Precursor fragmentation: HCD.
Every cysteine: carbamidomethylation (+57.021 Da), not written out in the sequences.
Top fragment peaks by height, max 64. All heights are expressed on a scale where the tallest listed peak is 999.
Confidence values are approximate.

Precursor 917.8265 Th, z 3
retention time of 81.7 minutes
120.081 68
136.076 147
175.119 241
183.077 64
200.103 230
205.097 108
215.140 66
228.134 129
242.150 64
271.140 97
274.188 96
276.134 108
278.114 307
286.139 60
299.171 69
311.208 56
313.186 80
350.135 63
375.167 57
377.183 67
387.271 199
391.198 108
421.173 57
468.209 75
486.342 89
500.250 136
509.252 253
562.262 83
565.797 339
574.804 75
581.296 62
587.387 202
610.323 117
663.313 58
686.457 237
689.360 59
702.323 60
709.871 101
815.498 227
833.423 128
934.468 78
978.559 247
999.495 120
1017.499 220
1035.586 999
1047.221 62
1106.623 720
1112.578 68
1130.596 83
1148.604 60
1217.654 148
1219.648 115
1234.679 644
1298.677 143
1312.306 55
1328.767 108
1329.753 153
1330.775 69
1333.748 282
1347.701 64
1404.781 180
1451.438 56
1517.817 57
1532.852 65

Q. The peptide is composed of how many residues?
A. Its length is 27 residues.

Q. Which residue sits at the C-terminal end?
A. R, arginine.

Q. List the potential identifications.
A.
1. FGATGQTGLTTLAQAVQAGYEVTVLVR, 99%

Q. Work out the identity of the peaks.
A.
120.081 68 [Imm-F]
136.076 147 [Imm-Y]
175.119 241 [y1]
183.077 64 [unknown]
200.103 230 [int(AQ)]
205.097 108 [b2]
215.140 66 [int(LT)]
228.134 129 [int(VQ)]
242.150 64 [unknown]
271.140 97 [int(AQA)]
274.188 96 [y2]
276.134 108 [b3]
278.114 307 [unknown]
286.139 60 [unknown]
299.171 69 [int(QAV)]
311.208 56 [unknown]
313.186 80 [int(LAQ)]
350.135 63 [int(GYE)]
375.167 57 [unknown]
377.183 67 [b4]
387.271 199 [y3]
391.198 108 [unknown]
421.173 57 [int(AGYE)]
468.209 75 [unknown]
486.342 89 [y4]
500.250 136 [unknown]
509.252 253 [unknown]
562.262 83 [b6]
565.797 339 [unknown]
574.804 75 [unknown]
581.296 62 [unknown]
587.387 202 [y5]
610.323 117 [unknown]
663.313 58 [b7]
686.457 237 [y6]
689.360 59 [unknown]
702.323 60 [b8-H2O]
709.871 101 [unknown]
815.498 227 [y7]
833.423 128 [b9]
934.468 78 [b10]
978.559 247 [y8]
999.495 120 [unknown]
1017.499 220 [b11-H2O]
1035.586 999 [y9]
1047.221 62 [unknown]
1106.623 720 [y10]
1112.578 68 [unknown]
1130.596 83 [b12-H2O]
1148.604 60 [b12]
1217.654 148 [y11-NH3]
1219.648 115 [b13]
1234.679 644 [y11]
1298.677 143 [unknown]
1312.306 55 [unknown]
1328.767 108 [unknown]
1329.753 153 [unknown]
1330.775 69 [unknown]
1333.748 282 [y12]
1347.701 64 [b14]
1404.781 180 [y13]
1451.438 56 [unknown]
1517.817 57 [b16]
1532.852 65 [y14]

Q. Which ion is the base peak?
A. m/z: 1035.586 | Ion: y9 | Description: the last 9 residues (GYEVTVLVR), charge 1+